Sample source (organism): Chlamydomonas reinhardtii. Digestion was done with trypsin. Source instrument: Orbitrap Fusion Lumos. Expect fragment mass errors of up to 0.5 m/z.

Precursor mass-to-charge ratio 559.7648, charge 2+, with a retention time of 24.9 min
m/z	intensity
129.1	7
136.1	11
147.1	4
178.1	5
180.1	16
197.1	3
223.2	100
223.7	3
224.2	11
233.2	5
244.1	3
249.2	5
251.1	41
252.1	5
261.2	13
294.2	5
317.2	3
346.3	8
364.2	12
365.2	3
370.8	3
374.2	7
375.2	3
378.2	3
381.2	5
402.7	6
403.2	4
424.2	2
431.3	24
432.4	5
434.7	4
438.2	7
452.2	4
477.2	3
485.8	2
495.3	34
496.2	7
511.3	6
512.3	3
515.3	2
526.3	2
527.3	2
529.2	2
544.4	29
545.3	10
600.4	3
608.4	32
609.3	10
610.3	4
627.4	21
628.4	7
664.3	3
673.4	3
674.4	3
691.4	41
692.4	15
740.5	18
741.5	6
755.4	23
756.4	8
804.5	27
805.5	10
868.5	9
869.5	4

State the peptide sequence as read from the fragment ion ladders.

Taking the precursor at m/z 559.7648 with its charge of 2+, we get a neutral mass of 1117.515 Da.

The y series goes from the C-terminus, and its starting value is water plus a proton (19.018):
y1 147.1: +128.1 = K/Q
y2 294.2: +147.1 = a gap consistent with F, or M(+15.99)
y3 381.2: +87.0 = S
y4 438.2: +57.0 = G
y5 495.3: +57.1 = G
y6 608.4: +113.1 = L/I
y7 755.4: +147.0 = a gap consistent with F, or M(+15.99)
y8 868.5: +113.1 = L/I
MH+ minus the last y ion: 250.0 = possibly H + L/I, or S + Y (order not shown)

b series (read from the N-terminus; start 1.007, a proton):
b2 251.1: +250.1 = possibly H + L/I, or S + Y (order not shown)
b3 364.2: +113.1 = L/I
b4 511.3: +147.1 = a gap consistent with F, or M(+15.99)

Sequence with mass gaps: [250.1 Da]L[147.1 Da]LGGS[147.1 Da](K/Q). Each L may be isoleucine.

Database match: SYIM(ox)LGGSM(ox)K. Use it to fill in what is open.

- SY: calculated 250.095, observed 250.1
- M(ox): calculated 147.035, observed 147.1
- M(ox): calculated 147.035, observed 147.1
Its calculated mass is 1117.515 Da, and the precursor gives 1117.515.

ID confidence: very high, 99%
Marked peaks: y1-H2O at 129.1 | Imm-Y at 136.1 | y1 at 147.1 | a2 at 223.2 | b2-H2O at 233.2 | b2 at 251.1 | y2 at 294.2 | b3-H2O at 346.3 | b3 at 364.2 | b3 M+1 at 365.2 | y7²⁺ at 378.2 | y3 at 381.2 | y4 at 438.2 | y5-H2O at 477.2 | y5 at 495.3 | y5 M+1 at 496.2 | b4 at 511.3 | y6 at 608.4 | y6 M+1 at 609.3 | y7 at 755.4 | y7 M+1 at 756.4 | y8 at 868.5 | y8 M+1 at 869.5